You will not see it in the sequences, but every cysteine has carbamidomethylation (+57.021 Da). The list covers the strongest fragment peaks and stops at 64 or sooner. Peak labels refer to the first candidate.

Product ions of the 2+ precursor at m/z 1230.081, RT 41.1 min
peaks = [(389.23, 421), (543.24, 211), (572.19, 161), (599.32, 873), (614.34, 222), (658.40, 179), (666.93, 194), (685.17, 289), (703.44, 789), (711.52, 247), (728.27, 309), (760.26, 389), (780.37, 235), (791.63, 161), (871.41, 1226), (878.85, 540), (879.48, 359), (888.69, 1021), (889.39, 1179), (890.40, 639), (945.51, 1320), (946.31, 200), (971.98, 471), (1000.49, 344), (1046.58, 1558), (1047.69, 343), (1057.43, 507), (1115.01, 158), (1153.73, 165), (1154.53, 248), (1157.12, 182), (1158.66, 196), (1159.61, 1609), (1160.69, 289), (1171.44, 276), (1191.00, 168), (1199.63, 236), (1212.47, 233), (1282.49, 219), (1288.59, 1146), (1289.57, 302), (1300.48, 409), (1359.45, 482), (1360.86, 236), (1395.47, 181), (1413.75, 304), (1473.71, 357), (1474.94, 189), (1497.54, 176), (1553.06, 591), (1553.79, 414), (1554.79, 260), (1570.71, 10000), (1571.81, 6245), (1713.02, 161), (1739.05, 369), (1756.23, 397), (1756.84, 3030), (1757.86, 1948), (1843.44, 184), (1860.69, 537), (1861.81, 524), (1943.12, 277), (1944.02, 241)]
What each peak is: 389.23: y(3) | 599.32: y(5) | 728.27: y(6) | 888.69: y(7) | 945.51: y(8) | 1046.58: y(9) | 1159.61: y(10) | 1288.59: y(11) | 1473.71: y(13) | 1570.71: y(14) | 1756.84: y(15) | 878.85: y(15)(2+) | 1943.12: y(16) | 971.98: y(16)(2+) | 1000.49: y(17)(2+) | 703.44: b(6) | 889.39: b(7) | 1171.44: b(10) | 1300.48: b(11) | 1413.75: b(12) | 1860.69: b(16) | 711.52: y(6)-NH3 | 685.17: b(6)-H2O | 1154.53: b(10)-NH3 | 1282.49: b(11)-H2O | 871.41: b(7)-H2O or y(7)-NH3 | 890.40: b(7) M+1 | 1047.69: y(9) M+1 | 1160.69: y(10) M+1 | 1289.57: y(11) M+1 | 1571.81: y(14) M+1 | 1757.86: y(15) M+1 | 1861.81: b(16) M+1 | 1944.02: y(16) M+1
ID: ACDLGWWPNAELTGCEPITIR
Confidence: firm, 99%
Runners-up: none
Mods: only the fixed ones
Formula: C108H163N29O33S2
Calculated mass: 2458.1410 Da
Share of listed intensity explained: 84%
Bonds covered: 13 of 20
Organism: Mus musculus
Residues the ladder does not order: A1-L4, N9-A10, P17-I18, T19-R21

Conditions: Species of origin: Mus musculus. Protease: trypsin. Instrument: LTQ Orbitrap (fragmentation by CID). Fragment tolerance: 0.5 m/z.